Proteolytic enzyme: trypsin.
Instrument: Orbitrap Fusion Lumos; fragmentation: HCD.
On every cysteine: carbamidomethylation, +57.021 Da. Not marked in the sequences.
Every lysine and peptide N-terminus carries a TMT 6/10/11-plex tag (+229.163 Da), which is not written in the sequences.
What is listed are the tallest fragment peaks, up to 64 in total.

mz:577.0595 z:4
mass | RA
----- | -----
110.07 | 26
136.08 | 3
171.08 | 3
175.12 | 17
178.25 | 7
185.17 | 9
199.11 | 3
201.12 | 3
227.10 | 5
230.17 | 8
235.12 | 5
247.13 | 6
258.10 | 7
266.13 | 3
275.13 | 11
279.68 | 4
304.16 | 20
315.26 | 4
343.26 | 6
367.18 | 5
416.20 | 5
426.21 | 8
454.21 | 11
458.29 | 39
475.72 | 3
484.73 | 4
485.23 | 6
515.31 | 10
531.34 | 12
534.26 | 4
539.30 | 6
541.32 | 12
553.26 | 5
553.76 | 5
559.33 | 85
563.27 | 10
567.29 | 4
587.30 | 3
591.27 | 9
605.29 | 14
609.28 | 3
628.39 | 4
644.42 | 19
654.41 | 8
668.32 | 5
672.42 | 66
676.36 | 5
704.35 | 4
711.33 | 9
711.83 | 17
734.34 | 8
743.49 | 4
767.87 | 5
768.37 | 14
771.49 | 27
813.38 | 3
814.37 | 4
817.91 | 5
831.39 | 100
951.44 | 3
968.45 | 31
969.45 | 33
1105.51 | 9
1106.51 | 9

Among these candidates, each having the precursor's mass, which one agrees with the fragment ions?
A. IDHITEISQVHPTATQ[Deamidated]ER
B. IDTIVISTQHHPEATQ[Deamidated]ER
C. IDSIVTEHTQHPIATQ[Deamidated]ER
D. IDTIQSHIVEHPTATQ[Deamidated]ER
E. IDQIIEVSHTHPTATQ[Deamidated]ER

The peptide is IDTIVISTQHHPEATQ[Deamidated]ER (B). Ion matches (b and y): 6 for A, 18 for B, 6 for C, 8 for D and 6 for E.

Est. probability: 98%
Fragment ions:
y1	175.12
y2	304.16
y4	534.26
y5	605.29
y6	734.34
y7	831.39
y7^2	416.20
y8	968.45
y8^2	484.73
y9	1105.51
y9^2	553.26
y12^2	711.33
y13^2	767.87
b1	343.26
b2	458.29
b3	559.33
b4	672.42
b5	771.49
y7-18	813.38
y8-18^2	475.72
b3-18	541.32
b4-18	654.41
a1	315.26
a3	531.34
a4	644.42
a5	743.49
int PE-28	199.11
int IS	201.12
int PE	227.10
int HP	235.12
int HH-28	247.13
int QH	266.13
int HH	275.13
int TQH	367.18
int STQH	454.21
H immonium	110.07
tag ion	230.17
y9^2 iso1	553.76
y8 iso1	969.45
y9 iso1	1106.51